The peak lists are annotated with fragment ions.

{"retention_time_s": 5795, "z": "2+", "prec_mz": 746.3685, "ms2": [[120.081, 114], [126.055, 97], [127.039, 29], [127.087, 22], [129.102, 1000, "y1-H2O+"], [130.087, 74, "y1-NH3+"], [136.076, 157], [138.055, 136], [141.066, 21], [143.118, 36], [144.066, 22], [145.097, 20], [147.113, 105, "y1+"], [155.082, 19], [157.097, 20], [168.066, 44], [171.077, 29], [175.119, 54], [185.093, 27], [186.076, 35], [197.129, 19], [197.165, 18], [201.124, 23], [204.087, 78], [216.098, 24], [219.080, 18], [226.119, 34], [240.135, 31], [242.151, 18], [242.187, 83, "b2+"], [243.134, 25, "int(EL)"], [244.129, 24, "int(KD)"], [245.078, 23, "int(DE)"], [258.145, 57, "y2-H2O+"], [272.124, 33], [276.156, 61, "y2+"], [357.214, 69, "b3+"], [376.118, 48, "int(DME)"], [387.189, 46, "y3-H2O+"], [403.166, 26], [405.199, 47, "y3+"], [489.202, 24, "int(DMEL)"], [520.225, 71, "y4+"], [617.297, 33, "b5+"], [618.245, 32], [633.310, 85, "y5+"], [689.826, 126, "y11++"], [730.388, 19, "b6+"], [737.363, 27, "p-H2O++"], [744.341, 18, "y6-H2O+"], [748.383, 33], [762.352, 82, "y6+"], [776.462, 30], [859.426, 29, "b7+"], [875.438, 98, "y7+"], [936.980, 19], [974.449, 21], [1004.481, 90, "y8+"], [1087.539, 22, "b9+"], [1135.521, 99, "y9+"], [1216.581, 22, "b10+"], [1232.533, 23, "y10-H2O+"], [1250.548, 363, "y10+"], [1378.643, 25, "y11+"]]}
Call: IKDMELELDEEK (confidence 99%)
Formula: C63H106N14O25S; Share of listed intensity explained: 68%; Cleavages seen: 11 of 11; Stretches of unproven order: none

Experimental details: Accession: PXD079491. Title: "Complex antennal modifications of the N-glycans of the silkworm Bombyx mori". Taxonomy: Bombyx mori. The study characterises the N-glycome and N-glycoproteome of the silkworm Bombyx mori larvae and pupae, including virus-susceptible and virus-resistant strains, and finds glucuronylated and phosphorylcholine-modified glycans. The deposited run is a HILIC-enriched tryptic glycopeptide sample used to identify which proteins carry these glycans. Protease used: trypsin. Instrument used: Q Exactive HF. Fragmentation used: HCD.